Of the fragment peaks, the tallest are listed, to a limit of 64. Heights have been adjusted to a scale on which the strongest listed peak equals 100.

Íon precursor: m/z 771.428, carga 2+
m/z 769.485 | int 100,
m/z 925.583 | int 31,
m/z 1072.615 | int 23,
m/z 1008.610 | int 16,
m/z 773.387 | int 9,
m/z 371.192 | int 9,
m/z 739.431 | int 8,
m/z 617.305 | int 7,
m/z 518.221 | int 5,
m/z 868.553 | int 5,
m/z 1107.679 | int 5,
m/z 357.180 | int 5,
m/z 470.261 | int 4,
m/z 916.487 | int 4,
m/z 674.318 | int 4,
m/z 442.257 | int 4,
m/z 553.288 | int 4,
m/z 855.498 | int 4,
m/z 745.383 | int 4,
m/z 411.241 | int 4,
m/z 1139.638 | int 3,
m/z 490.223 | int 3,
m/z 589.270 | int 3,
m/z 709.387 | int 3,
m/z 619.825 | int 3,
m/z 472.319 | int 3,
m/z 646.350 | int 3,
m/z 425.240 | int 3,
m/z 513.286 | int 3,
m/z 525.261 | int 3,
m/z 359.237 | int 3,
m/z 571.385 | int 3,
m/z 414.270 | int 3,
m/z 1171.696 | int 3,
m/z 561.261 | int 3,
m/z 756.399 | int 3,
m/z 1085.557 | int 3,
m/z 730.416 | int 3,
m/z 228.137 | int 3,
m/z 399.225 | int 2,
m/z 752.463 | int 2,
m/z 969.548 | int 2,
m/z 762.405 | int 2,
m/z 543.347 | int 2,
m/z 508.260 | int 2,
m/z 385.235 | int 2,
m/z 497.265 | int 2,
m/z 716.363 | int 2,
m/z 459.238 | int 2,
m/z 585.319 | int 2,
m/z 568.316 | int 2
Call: LAADVM(ox)GVPTVIIAR (very high)
Mods: oxidation on M6
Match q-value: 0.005
Observed mass: 1540.841 Da
Residues whose order the peaks leave open: L1-D4, P9-T10, I13-R15
Ion assignments: y3 = 359.237, b4 = 371.192, b5 = 470.261, y4 = 472.319, y5 = 571.385, b6 = 617.305, b7 = 674.318, b8-CH4SO = 709.387, y7-NH3 = 752.463, y7 = 769.485, b8 = 773.387, y8 = 868.553, y9 = 925.583, y10 = 1072.615, y11-CH4SO = 1107.679, y11 = 1171.696

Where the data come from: Protease: trypsin.